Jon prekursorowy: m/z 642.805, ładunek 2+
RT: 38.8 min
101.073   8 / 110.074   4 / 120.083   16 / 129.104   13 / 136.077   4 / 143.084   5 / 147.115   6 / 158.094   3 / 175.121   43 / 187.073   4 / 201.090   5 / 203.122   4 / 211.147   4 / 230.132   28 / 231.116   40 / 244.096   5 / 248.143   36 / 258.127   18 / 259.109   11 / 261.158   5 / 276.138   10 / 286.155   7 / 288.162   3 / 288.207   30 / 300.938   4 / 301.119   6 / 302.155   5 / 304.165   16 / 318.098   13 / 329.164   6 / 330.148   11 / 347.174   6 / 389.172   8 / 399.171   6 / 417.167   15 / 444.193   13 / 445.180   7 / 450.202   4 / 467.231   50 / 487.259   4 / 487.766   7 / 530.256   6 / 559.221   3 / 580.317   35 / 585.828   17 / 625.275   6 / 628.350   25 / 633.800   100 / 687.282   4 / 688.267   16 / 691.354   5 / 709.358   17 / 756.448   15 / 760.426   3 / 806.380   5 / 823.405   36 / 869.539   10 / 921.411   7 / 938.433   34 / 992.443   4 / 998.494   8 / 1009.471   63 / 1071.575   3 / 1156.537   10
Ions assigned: 175.12 is y1 +R, 304.17 is y2 +E, 467.23 is y3 +Y, 580.32 is y4 +I, 709.36 is y5 +E, 823.41 is y6 +N, 938.43 is y7 +D, 1009.47 is y8 +A, 1156.54 is y9 +F, 276.14 is b2 +QF, 347.17 is b3 +A, 158.09 is y1-NH3, 286.16 is y2-H2O, 450.20 is y3-NH3, 691.35 is y5-H2O, 806.38 is y6-NH3, 921.41 is y7-NH3, 992.44 is y8-NH3, 258.13 is b2-H2O, 259.11 is b2-NH3, 329.16 is b3-H2O, 330.15 is b3-NH3, 444.19 is b4-H2O, 445.18 is b4-NH3, 559.22 is b5-NH3, 687.28 is b6-H2O, 688.27 is b6-NH3, 101.07 is a1, 248.14 is a2, 633.80 is precursor-H2O^2, 187.07 is int. AD, 244.10 is int. NE, 301.12 is int. ADN, 120.08 is imm. F, 136.08 is imm. Y
Interpretation: QFADNEIYER, probability 99%
Modified residues: none | Explained intensity: 67% | Precursor neutral mass: 1283.595 Da | Order not fixed by the main ion series: none

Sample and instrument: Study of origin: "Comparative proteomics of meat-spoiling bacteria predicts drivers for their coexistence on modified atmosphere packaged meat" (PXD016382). Proteins were subjected to digestion with trypsin. Run on Q Exactive HF-X, fragmented with HCD.